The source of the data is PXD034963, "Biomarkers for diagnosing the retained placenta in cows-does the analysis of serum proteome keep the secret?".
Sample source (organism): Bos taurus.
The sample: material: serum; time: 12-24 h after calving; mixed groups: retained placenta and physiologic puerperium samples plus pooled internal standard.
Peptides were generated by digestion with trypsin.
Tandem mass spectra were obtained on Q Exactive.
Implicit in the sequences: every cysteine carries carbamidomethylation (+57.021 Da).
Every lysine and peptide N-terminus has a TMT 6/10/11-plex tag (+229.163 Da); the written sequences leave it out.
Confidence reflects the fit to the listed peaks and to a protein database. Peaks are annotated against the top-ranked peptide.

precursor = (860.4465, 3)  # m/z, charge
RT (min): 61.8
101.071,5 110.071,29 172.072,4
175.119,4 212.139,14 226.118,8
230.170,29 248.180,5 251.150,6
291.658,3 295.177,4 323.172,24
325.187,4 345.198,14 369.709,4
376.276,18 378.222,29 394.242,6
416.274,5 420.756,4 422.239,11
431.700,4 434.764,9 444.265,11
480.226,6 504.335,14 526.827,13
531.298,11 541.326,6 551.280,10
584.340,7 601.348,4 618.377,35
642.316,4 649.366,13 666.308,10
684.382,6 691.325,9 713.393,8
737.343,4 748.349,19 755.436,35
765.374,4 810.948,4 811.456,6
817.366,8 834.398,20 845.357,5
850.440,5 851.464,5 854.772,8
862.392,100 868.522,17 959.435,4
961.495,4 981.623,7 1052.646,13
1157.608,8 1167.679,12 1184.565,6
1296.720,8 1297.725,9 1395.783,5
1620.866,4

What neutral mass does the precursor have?
In daltons, 2578.318, from (m/z − 1.00728) × 3.

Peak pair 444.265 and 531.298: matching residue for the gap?
The separation is 87.033, consistent with serine (S) at residue mass 87.032.

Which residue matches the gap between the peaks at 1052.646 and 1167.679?
Delta = 115.033; match: asparagine (N) with deamidation (residue mass 115.027).

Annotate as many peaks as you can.
376.276 y_1; 504.335 y_2; 618.377 y_3; 755.436 y_4; 378.222 y_4 2+; 868.522 y_5; 434.764 y_5 2+; 1052.646 y_7; 526.827 y_7 2+; 1167.679 y_8; 584.340 y_8 2+; 1296.720 y_9; 1395.783 y_10; 810.948 y_12 2+; 345.198 b_1; 444.265 b_2; 531.298 b_3; 691.325 b_4; 748.349 b_5; 862.392 b_6; 1184.565 b_9; 601.348 y_3-NH3; 369.709 y_4-NH3 2+; 416.274 a_2; 834.398 a_6; 854.772 precursor-NH3 3+; 172.072 internal GN; 226.118 internal PQ; 251.150 internal IH; 323.172 internal PPQ; 325.187 internal PQV; 422.239 internal PPQV; 551.280 internal PPQVE; 666.308 internal PPQVEN(deam); 101.071 Q immonium; 110.071 H immonium; 230.170 intact tag; 811.456 y_12 2+ 13C; 1297.725 y_9 13C

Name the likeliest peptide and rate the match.
#1 DVSCGNPPQVEN(deam)AIIHNQK (confident, 99%)